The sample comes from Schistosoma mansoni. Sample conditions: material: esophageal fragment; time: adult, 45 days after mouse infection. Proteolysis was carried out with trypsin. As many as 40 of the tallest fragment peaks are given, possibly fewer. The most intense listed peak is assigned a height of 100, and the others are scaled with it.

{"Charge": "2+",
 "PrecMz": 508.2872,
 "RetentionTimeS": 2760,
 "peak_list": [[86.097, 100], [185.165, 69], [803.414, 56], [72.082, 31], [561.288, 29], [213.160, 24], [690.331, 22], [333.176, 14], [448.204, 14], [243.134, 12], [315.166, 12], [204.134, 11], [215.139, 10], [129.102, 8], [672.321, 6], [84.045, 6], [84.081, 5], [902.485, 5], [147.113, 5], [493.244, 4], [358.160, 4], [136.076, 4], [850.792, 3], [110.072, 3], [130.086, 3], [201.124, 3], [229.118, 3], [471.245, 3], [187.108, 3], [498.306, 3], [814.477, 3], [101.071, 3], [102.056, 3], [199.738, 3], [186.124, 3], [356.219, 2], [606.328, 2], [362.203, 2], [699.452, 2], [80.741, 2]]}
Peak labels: 147.113 -> y1 +K, 204.134 -> y2 +G, 333.176 -> y3 +E, 448.204 -> y4 +D, 561.288 -> y5 +L, 690.331 -> y6 +E, 803.414 -> y7 +L, 902.485 -> y8 +V, 213.160 -> b2 +LV, 129.102 -> y1-H2O, 130.086 -> y1-NH3, 186.124 -> y2-H2O, 187.108 -> y2-NH3, 315.166 -> y3-H2O, 672.321 -> y6-H2O, 185.165 -> a2, 201.124 -> int LD-CO, 215.139 -> int LE-CO, 229.118 -> int LD, 243.134 -> int LE, 356.219 -> int LEL, 358.160 -> int ELD, 471.245 -> int LELD, 72.082 -> imm. V, 84.045 -> imm. E-H2O, 84.081 -> imm. K-NH3, 86.097 -> imm. L/I, 102.056 -> imm. E
Candidate sequences:
1. LVLELDEGK | confident, 99%
Modifications: none; Chemical formula: C45H78N10O16; Error: +0.1 ppm; Matched intensity: 93%; Backbone bonds with an ion: 8 of 8; From protein: Putative arf gtpase-activating protein (A0A3Q0KTV1); Precursor neutral mass: 1014.560 Da